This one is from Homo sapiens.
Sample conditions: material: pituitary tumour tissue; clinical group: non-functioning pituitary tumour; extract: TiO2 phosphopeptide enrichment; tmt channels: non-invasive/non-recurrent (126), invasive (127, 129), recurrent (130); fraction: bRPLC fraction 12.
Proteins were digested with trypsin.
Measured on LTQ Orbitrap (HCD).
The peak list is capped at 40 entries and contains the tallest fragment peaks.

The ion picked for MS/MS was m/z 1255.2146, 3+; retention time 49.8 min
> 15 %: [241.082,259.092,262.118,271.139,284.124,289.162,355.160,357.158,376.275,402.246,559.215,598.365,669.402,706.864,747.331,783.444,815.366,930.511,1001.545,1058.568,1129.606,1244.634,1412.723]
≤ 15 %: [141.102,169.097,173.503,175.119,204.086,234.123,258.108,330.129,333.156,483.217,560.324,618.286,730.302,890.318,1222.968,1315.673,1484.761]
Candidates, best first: {"GVNFAEEPMQSDSEDGEEEEAAPADAGAFNAPVINR": 0.90}
Calculated monoisotopic mass: 3762.6228 Da
Mass error: -0.2 ppm
Explained intensity: 89%
Protein match: cAMP-dependent protein kinase type II-beta regulatory subunit (PRKAR2B, P31323)
Protein positions: 73-108
Taxon: Homo sapiens
Precursor neutral mass: 3762.622 Da
Order taken from the database: G1-N3, F4-E6, P8-A22, P32-V33
Fragment assignments: internal-AP-CO (141.10); internal-AP (169.10); y1 (175.12); internal-NF-CO (234.12); internal-EE-H2O (241.08); internal-ADA (258.11); internal-EE (259.09); internal-NF (262.12); b3 (271.14); internal-PAD (284.12); y2 (289.16); internal-AEE (330.13); internal-NFA (333.16); internal-APAD (355.16); internal-PMQ (357.16); y3 (402.25); internal-PADAGA (483.22); internal-PMQSD (559.22); y5 (598.37); b6 (618.29); y6 (669.40); y14++ (706.86); b7-NH3 (730.30); b7 (747.33); y7 (783.44); y8 (930.51); y9 (1001.55); y10 (1058.57); y11 (1129.61); y12 (1244.63); y13 (1315.67); y14 (1412.72)